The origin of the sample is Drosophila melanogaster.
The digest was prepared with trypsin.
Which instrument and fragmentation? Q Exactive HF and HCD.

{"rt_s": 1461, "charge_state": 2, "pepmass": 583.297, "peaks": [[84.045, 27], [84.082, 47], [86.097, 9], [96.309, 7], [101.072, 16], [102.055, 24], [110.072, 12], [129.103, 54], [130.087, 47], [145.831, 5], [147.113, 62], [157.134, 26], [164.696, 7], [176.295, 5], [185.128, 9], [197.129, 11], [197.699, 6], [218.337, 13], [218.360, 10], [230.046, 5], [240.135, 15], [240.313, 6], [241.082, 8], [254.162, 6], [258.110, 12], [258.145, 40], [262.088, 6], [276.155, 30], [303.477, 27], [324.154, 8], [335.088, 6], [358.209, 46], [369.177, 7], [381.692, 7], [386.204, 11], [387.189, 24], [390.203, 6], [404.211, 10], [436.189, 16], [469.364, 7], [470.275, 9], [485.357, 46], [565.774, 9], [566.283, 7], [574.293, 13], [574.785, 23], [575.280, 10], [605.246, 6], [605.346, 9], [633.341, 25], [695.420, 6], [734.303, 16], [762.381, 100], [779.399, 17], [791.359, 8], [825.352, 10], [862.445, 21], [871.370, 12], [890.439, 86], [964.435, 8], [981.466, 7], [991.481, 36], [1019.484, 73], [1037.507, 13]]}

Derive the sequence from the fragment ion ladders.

The uncharged mass of the precursor at m/z 583.297 (2+) is 1164.579 Da.

The y series goes from the C-terminus, and its starting value is water plus a proton (19.018):
y1 147.113: +128.095 = K
y2 276.155: +129.042 = E
y3 404.211: +128.056 = Q
y(n) 825.352: +421.141 = an unread stretch
y(n) 981.466: +156.114 = R
Last y ion to whole peptide (MH+): 184.12 = possibly A + L/I (order not shown)

Reading from the N-terminal end, the b series starts at a proton (1.007):
b2 185.128: +184.121 = possibly A + L/I (order not shown)
b4 470.275: +285.147 = possibly E + R, or V + W (order not shown)
b5 633.341: +163.066 = Y
b6 762.381: +129.040 = E
b7 890.439: +128.058 = Q
b8 1019.484: +129.045 = E
Last b ion to whole peptide (MH+, less water): 128.09 = K

Across the two ladders, b 470.275 to the complement of y 825.352: 129.03 = E

Sequence with mass gaps: <gap 184.121>REYEQEK.

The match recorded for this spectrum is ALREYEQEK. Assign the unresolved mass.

184.121: AL, 184.121 by calculation
Total: 1164.578 Da calculated, 1164.579 Da from the precursor.

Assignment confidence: 99%
Interpreted peaks:
84.045  imm E-H2O
84.082  imm K-NH3
86.097  imm L/I
101.072  imm Q
102.055  imm E
129.103  y1-H2O
130.087  y1-NH3
147.113  y1
157.134  a2
185.128  b2
258.110  int. EQ
258.145  y2-H2O
276.155  y2
381.692  b6^2
386.204  y3-H2O
387.189  y3-NH3
404.211  y3
470.275  b4
574.293  p-H2O^2
574.785  p-NH3^2
605.346  a5
633.341  b5
762.381  b6
825.352  y6
862.445  a7
890.439  b7
964.435  y7-NH3
981.466  y7
991.481  a8
1019.484  b8